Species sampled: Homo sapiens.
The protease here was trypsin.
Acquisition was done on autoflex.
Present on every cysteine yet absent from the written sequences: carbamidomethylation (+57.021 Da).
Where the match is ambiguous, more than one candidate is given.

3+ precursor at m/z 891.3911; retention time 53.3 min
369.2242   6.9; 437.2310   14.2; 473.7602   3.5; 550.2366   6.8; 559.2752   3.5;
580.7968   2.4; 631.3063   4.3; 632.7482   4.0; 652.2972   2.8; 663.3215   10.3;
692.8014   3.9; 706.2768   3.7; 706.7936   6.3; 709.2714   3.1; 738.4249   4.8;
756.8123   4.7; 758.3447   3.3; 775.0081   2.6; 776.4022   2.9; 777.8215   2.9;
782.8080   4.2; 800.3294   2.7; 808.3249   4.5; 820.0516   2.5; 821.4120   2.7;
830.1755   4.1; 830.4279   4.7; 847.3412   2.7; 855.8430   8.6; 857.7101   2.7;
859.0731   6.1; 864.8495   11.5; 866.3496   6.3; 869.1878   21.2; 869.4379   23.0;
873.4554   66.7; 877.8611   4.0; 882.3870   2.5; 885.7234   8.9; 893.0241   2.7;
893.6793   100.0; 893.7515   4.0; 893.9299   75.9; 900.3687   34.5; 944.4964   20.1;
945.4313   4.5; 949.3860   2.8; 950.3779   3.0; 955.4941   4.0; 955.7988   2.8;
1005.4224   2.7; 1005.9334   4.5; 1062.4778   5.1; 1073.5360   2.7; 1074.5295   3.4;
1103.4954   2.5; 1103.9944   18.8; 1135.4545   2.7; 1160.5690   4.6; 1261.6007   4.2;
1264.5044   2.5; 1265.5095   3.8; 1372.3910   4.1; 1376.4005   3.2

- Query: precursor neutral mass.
  Multiplying (m/z − 1.00728) by 3 gives a neutral mass of 2671.151 Da.

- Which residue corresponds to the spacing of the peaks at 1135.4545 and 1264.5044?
  The two peaks differ by 129.0499; this matches glutamate (E), residue mass 129.0426.

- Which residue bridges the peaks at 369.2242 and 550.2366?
  For a gap of 181.0124, the match is threonine (T) with phosphorylation, with residue mass 181.0140.

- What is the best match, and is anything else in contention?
  GREDVSNFDDEFTSEAPILT[+79.9663]PPR 0.99

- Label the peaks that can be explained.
  873.4554 is y(7) | 900.3687 is b(16)++ | 944.4964 is y(8) | 437.2310 is y(7)++ | 864.8495 is b(15)++ | 663.3215 is y(5) | 885.7234 is precursor-NH3+++ | 855.8430 is b(15)-H2O++ | 369.2242 is y(3) | 550.2366 is y(4) | 756.8123 is b(13)++ | 1160.5690 is y(10) | 1005.9334 is y(17)-H2O++ | 631.3063 is y(11)++ | 1261.6007 is y(11) | 632.7482 is b(11)++ | 1265.5095 is b(11) isotope | 758.3447 is b(7) | 776.4022 is y(6) | 800.3294 is b(14)++ | 1073.5360 is y(9) | 1135.4545 is b(10) | 1103.4954 is b(20)-H3PO4++ | 1264.5044 is b(11)

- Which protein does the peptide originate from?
  Serine/threonine-protein kinase N2 (PKN2, Q16513), residues 939 to 961.

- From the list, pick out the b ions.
  b7, b10, b11, b13, b14, b15 and b16.